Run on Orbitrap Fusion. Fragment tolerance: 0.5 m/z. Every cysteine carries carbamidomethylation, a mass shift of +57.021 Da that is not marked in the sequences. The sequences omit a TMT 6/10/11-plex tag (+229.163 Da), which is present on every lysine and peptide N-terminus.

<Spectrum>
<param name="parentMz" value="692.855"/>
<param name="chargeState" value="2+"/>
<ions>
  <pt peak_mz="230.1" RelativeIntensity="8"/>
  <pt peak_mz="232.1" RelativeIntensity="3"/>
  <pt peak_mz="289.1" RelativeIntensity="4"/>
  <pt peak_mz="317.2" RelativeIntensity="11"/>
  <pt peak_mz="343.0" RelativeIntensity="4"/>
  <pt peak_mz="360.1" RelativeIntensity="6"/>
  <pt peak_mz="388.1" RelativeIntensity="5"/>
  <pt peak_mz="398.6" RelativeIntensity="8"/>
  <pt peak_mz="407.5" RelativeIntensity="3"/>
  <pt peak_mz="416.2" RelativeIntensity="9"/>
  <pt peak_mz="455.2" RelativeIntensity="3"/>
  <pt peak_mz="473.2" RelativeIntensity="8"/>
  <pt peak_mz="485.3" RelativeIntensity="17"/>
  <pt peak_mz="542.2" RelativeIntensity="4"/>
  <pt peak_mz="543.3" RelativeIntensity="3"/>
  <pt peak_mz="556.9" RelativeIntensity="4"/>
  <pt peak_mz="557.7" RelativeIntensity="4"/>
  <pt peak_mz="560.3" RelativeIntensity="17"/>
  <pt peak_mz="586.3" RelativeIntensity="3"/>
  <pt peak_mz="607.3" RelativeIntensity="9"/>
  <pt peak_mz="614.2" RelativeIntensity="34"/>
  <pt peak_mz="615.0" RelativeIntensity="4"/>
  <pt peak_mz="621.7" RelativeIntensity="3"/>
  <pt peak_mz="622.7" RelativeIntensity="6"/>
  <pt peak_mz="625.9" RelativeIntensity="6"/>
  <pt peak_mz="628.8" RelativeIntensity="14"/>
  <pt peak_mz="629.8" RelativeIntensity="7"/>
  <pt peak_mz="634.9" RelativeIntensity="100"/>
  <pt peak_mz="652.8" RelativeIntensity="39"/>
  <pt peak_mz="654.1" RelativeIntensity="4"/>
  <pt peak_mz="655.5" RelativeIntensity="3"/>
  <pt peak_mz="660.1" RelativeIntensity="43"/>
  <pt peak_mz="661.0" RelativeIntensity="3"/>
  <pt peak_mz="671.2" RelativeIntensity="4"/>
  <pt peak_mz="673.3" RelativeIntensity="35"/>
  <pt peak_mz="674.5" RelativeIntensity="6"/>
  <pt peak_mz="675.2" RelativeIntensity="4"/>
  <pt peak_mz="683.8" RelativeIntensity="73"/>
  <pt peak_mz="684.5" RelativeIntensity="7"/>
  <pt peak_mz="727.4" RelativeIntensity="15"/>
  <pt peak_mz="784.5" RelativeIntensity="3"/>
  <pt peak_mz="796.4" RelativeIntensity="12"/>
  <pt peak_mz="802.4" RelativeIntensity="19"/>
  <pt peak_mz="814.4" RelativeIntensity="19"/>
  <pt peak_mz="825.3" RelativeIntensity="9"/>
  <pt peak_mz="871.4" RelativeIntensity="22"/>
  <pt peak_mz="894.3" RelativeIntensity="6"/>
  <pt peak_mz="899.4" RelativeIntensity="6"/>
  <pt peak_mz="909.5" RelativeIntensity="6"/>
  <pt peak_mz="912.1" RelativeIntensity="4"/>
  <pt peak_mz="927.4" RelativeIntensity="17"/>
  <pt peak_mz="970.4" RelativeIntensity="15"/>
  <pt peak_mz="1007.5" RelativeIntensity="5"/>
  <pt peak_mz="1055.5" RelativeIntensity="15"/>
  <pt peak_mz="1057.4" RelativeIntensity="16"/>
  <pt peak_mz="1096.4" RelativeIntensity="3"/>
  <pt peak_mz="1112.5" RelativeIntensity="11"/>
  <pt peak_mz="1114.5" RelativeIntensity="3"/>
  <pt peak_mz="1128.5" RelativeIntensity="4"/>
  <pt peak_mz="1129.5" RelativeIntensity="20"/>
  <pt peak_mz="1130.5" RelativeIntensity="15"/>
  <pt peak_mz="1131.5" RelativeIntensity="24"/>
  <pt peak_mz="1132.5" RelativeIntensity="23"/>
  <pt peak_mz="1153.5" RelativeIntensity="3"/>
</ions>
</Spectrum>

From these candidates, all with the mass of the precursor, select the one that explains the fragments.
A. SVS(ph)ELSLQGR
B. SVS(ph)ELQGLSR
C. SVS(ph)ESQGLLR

The answer is SVS(ph)ELSLQGR, option A. Matches (b and y ions) = 12 for A, 7 for B and 7 for C.

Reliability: very high
Fragment annotation: {"y2": 232.1, "a1": 289.1, "b1": 317.2, "y3-NH3": 343.0, "y3": 360.1, "a2": 388.1, "b2": 416.2, "y4-H2O": 455.2, "y4": 473.2, "b3-H3PO4 or y8++": 485.3, "y5-H2O": 542.2, "y5": 560.3, "b4-H3PO4": 614.2, "b4-H3PO4 M+1": 615.0, "y6": 673.3, "prec-H2O++": 683.8, "b5-H3PO4": 727.4, "y7-H2O": 784.5, "y7": 802.4, "b6-H3PO4": 814.4, "b5": 825.3, "y8-H3PO4": 871.4, "b6-H2O": 894.3, "b7-H3PO4": 927.4, "y9-H3PO4": 970.4, "b7-H2O": 1007.5, "b8-H3PO4": 1055.5, "b9-H3PO4": 1112.5, "b8": 1153.5}